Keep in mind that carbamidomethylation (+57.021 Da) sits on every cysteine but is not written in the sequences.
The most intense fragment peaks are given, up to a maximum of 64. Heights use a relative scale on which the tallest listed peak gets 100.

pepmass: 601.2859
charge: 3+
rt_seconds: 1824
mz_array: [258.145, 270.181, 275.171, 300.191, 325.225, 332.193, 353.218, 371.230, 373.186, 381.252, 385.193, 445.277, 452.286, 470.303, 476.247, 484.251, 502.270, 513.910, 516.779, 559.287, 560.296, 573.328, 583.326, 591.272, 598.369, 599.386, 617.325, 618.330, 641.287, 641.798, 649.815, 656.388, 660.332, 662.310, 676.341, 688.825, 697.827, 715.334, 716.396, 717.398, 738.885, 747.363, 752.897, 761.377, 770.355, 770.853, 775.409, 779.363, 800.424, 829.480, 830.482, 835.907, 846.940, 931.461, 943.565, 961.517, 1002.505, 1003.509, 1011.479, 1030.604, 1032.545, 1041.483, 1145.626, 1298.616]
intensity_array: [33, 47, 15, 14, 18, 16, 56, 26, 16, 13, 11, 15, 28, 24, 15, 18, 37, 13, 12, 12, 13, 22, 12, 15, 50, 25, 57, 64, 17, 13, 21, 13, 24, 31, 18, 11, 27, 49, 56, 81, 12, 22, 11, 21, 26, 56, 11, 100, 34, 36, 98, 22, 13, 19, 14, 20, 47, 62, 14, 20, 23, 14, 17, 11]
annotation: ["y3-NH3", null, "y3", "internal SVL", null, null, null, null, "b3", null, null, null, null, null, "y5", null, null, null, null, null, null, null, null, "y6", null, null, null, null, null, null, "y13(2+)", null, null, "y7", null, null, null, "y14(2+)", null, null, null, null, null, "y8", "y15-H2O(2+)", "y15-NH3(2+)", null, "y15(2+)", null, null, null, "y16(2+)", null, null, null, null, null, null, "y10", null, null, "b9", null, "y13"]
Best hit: MIQMTSVLDVADNSGAK with a sodium ion in place of a proton (+21.982 Da); the site is not settled
Match confidence: 90%
Next best: none close
Taxon: Myxococcus xanthus

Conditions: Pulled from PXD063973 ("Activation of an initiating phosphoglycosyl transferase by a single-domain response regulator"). The sample was obtained from Myxococcus xanthus DK 1622. The proteins had been digested by trypsin. Instrument used: Orbitrap Exploris 480. Fragmentation used: HCD.